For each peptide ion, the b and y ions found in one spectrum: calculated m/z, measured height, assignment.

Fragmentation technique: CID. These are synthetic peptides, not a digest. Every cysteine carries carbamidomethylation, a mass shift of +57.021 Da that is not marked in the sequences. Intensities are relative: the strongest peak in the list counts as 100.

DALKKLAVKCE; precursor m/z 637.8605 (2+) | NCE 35
187.07 : 3 "b2"; 300.16 : 9 "b3"; 308.09 : 67 "y2";
335.22 : 1 "b6^2"; 360.19 : 1 "y6^2"; 420.27 : 1 "b8^2";
424.24 : 2 "y7^2"; 428.25 : 5 "b4"; 436.19 : 57 "y3";
484.32 : 27 "b9^2"; 488.29 : 21 "y8^2"; 535.25 : 34 "y4";
544.83 : 34 "y9^2"; 556.35 : 18 "b5"; 564.33 : 70 "b10^2";
580.35 : 78 "y10^2"; 606.29 : 42 "y5"; 669.43 : 29 "b6";
719.38 : 48 "y6"; 740.47 : 36 "b7"; 839.53 : 100 "b8";
847.47 : 85 "y7"; 967.63 : 41 "b9"; 975.57 : 25 "y8";
1088.65 : 2 "y9"; 1127.66 : 1 "b10"; 1159.69 : 1 "y10"

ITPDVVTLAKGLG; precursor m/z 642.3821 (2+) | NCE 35
189.12 : 1 "y2"; 215.14 : 3 "b2"; 246.14 : 1 "y3";
312.19 : 2 "b3"; 330.21 : 1 "y7^2"; 374.24 : 4 "y4";
427.22 : 1 "b4"; 429.28 : 1 "y9^2"; 445.28 : 6 "y5";
486.79 : 1 "y10^2"; 519.81 : 1 "b10^2"; 526.29 : 5 "b5";
535.32 : 100 "y11^2"; 548.32 : 4 "b11^2"; 558.36 : 3 "y6";
585.84 : 2 "y12^2"; 604.87 : 18 "b12^2"; 625.36 : 6 "b6";
659.41 : 8 "y7"; 726.40 : 2 "b7"; 758.48 : 7 "y8";
839.49 : 4 "b8"; 857.55 : 2 "y9"; 910.52 : 3 "b9";
972.57 : 1 "y10"; 1038.62 : 3 "b10"; 1069.63 : 17 "y11";
1095.64 : 4 "b11"; 1170.67 : 1 "y12"; 1208.72 : 1 "b12"

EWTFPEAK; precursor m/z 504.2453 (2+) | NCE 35
147.11 : 1 "y1"; 218.15 : 2 "y2"; 296.16 : 1 "y5^2";
316.13 : 2 "b2"; 346.68 : 3 "y6^2"; 347.19 : 3 "y3";
417.18 : 1 "b3"; 439.72 : 1 "y7^2"; 444.25 : 100 "y4";
564.25 : 1 "b4"; 591.31 : 13 "y5"; 661.30 : 1 "b5";
692.36 : 12 "y6"; 790.34 : 1 "b6"; 861.38 : 1 "b7";
878.44 : 1 "y7"

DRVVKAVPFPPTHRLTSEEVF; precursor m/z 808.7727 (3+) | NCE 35
265.15 : 1 "y2"; 272.14 : 2 "b2"; 335.21 : 1 "b6^2";
371.20 : 1 "b3"; 384.74 : 2 "b7^2"; 394.20 : 1 "y3";
433.27 : 3 "b8^2"; 470.27 : 6 "b4"; 506.80 : 8 "b9^2";
523.24 : 1 "y4"; 555.33 : 4 "b10^2"; 559.29 : 1 "y9^2";
598.37 : 7 "b5"; 609.81 : 1 "y10^2"; 610.27 : 3 "y5";
654.38 : 5 "b12^2"; 658.34 : 3 "y11^2"; 706.86 : 100 "y12^2";
711.32 : 12 "y6"; 722.91 : 8 "b13^2"; 768.47 : 28 "b7";
780.40 : 7 "y13^2"; 800.96 : 5 "b14^2"; 824.40 : 1 "y7";
828.92 : 12 "y14^2"; 857.50 : 5 "b15^2"; 865.53 : 5 "b8";
878.46 : 4 "y15^2"; 908.02 : 4 "b16^2"; 951.54 : 3 "b17^2";
978.02 : 3 "y17^2"; 980.50 : 3 "y8"; 1012.59 : 50 "b9";
1016.06 : 12 "b18^2"; 1027.56 : 2 "y18^2"; 1080.58 : 46 "b19^2";
1109.65 : 1 "b10"; 1117.56 : 3 "y9"; 1130.12 : 12 "b20^2";
1155.14 : 1 "y20^2"; 1206.70 : 1 "b11"; 1218.61 : 2 "y10";
1307.75 : 1 "b12"; 1315.66 : 14 "y11"; 1412.72 : 13 "y12";
1444.81 : 1 "b13"; 1559.79 : 1 "y13"; 1656.84 : 2 "y14";
1826.94 : 1 "y16"

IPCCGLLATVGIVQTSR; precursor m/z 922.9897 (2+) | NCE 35
262.15 : 1 "y2"; 363.20 : 5 "y3"; 371.17 : 4 "b3";
430.25 : 1 "y8^2"; 491.26 : 20 "y4"; 516.30 : 1 "y10^2";
531.21 : 5 "b4"; 588.23 : 20 "b5"; 590.33 : 43 "y5";
629.38 : 3 "y12^2"; 657.89 : 2 "y13^2"; 701.31 : 43 "b6";
703.41 : 16 "y6"; 737.91 : 2 "y14^2"; 760.43 : 95 "y7";
814.40 : 31 "b7"; 817.92 : 4 "y15^2"; 859.50 : 44 "y8";
866.45 : 53 "y16^2"; 885.43 : 28 "b8"; 960.55 : 89 "y9";
986.48 : 4 "b9"; 1031.58 : 100 "y10"; 1085.55 : 18 "b10";
1142.57 : 9 "b11"; 1144.67 : 67 "y11"; 1255.65 : 9 "b12";
1257.75 : 9 "y12"; 1314.77 : 27 "y13"; 1354.72 : 8 "b13";
1474.80 : 18 "y14"; 1482.78 : 3 "b14"; 1583.83 : 1 "b15";
1634.84 : 15 "y15"; 1670.86 : 1 "b16"; 1731.89 : 1 "y16"

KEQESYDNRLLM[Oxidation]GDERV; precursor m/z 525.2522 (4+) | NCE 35
202.12 : 1 "y3^2"; 258.13 : 3 "b4^2"; 258.14 : 3 "b2";
259.63 : 1 "y4^2"; 274.19 : 2 "y2"; 288.14 : 5 "y5^2";
301.64 : 7 "b5^2"; 361.66 : 23 "y6^2"; 383.17 : 4 "b6^2";
384.18 : 2 "b9^3"; 386.20 : 4 "b3"; 403.23 : 14 "y3";
406.88 : 4 "y10^3"; 418.20 : 8 "y7^2"; 421.87 : 3 "b10^3";
440.69 : 7 "b7^2"; 474.74 : 2 "y8^2"; 508.58 : 59 "b12^3";
515.25 : 8 "b4"; 518.26 : 4 "y4"; 527.58 : 1 "b13^3";
552.80 : 3 "y9^2"; 565.93 : 4 "b14^3"; 571.60 : 2 "y14^3";
575.28 : 51 "y5"; 602.28 : 21 "b5"; 608.94 : 3 "b15^3";
609.82 : 37 "y10^2"; 614.29 : 2 "y15^3"; 632.30 : 36 "b10^2";
657.30 : 3 "y16^3"; 660.97 : 7 "b16^3"; 667.33 : 100 "y11^2";
688.84 : 56 "b11^2"; 722.31 : 13 "y6"; 748.86 : 33 "y12^2";
762.36 : 8 "b12^2"; 765.34 : 6 "b6"; 790.87 : 1 "b13^2";
792.38 : 3 "y13^2"; 835.40 : 1 "y7"; 848.39 : 1 "b14^2";
856.90 : 1 "y14^2"; 880.37 : 2 "b7"; 948.48 : 1 "y8";
985.45 : 1 "y16^2"; 994.41 : 1 "b8"; 1104.58 : 1 "y9"